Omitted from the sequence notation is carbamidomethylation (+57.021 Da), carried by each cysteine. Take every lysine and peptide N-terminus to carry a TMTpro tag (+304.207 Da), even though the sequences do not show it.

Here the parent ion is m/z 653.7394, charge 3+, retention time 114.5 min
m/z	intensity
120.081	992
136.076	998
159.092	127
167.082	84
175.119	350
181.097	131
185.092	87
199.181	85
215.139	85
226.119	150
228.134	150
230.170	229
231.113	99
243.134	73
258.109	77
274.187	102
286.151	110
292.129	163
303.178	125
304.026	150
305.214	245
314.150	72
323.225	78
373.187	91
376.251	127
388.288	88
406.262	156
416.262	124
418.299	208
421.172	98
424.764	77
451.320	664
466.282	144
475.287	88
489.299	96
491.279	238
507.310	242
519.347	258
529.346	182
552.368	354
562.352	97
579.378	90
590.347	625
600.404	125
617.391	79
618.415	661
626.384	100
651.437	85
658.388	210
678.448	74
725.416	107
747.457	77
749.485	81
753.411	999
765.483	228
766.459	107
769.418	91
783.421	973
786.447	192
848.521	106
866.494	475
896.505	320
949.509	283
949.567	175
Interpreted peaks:
  451.32 y1 +K
  552.37 y2 +T
  651.44 y3 +V
  766.46 y4 +D
  418.30 b1 +L
  519.35 b2 +T
  618.42 b3 +V
  765.48 b4 +F
  600.40 b3-H2O
  848.52 b5-H2O
  949.57 b6-H2O
  120.08 imm F
  305.21 intact tag
Proposed sequence: LTVFTTLIDVTK - almost certain, 99%
PTMs: only the fixed ones; Monoisotopic mass: 1958.1949 Da; Backbone bonds with an ion: 8 of 11; Protein match: Acid ceramidase (Asah1, Q6P7S1); Residues: 366-377; Organism: Rattus norvegicus; Observed mass: 1958.196 Da

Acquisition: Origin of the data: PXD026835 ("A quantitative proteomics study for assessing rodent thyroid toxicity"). The biological material was derived from Rattus norvegicus. Male Wistar rats were fed the direct thyroid toxicant propylthiouracil or the indirect toxicant phenytoin at two doses for 2 or 4 weeks, or 4 weeks plus 2 weeks recovery, with vehicle-diet controls, to study thyroid toxicity by multi-omics. Liver and thyroid proteomes were measured in TMTpro 16-plex mixes, each combining treatment groups, controls and a pooled reference. The runs here are the two fractions of one liver TMT mix. Experimental condition: strain: Wistar (RjHan:WI), male; material: liver; fraction: 1. The peptides result from digestion with trypsin. The measurements used Q Exactive HF as the mass spectrometer and HCD for fragmentation.